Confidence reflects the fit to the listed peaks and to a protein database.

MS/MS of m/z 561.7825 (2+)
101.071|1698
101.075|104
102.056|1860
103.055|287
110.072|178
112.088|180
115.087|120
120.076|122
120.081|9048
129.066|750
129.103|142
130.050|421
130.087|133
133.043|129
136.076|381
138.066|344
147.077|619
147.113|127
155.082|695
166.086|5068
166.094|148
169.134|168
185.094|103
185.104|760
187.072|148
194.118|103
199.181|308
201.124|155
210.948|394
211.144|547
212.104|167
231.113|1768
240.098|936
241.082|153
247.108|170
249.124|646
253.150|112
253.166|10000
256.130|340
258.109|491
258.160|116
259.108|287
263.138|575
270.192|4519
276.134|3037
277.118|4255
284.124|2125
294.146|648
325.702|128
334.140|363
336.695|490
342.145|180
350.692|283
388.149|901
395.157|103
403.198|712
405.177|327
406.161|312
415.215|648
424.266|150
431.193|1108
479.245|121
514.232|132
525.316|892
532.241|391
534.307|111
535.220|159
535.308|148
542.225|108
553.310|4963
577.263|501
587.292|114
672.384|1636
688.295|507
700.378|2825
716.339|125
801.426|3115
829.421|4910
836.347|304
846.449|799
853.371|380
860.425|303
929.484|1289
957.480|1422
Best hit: IRPGEFEQF (confidence 0.99)
Modified residues: none
Calculated mass: 1121.5506 Da
Explained intensity: 81%
Bonds covered: 6 of 8
Protein: Band 4.1-like protein 3 (EPB41L3, Q9Y2J2)
Residues: 351-359
Cleavage: one end was not made by the enzyme
Order not fixed by the main ion series: I1-R2, P3-G4
Interpreted peaks: 166.086 y1, 294.146 y2, 853.371 y7, 270.192 b2, 424.266 b4, 553.310 b5, 700.378 b6, 350.692 b6^2, 829.421 b7, 415.215 b7^2, 957.480 b8, 479.245 b8^2, 276.134 y2-18, 277.118 y2-17, 405.177 y3-18, 406.161 y3-17, 836.347 y7-17, 253.166 b2-17, 525.316 a5, 672.384 a6, 801.426 a7, 929.484 a8, 155.082 internal PG, 187.072 internal GE, 240.098 internal EQ-18, 258.109 internal EQ, 284.124 internal PGE, 334.140 internal GEF, 431.193 internal PGEF, 688.295 internal PGEFEQ, 101.071 imm Q, 102.056 imm E, 112.088 imm R-17, 120.081 imm F

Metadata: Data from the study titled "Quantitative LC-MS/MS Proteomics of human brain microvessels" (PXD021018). The biological source of the sample is Homo sapiens. The digesting enzyme was trypsin. Instrument: Q Exactive HF (fragmentation by HCD).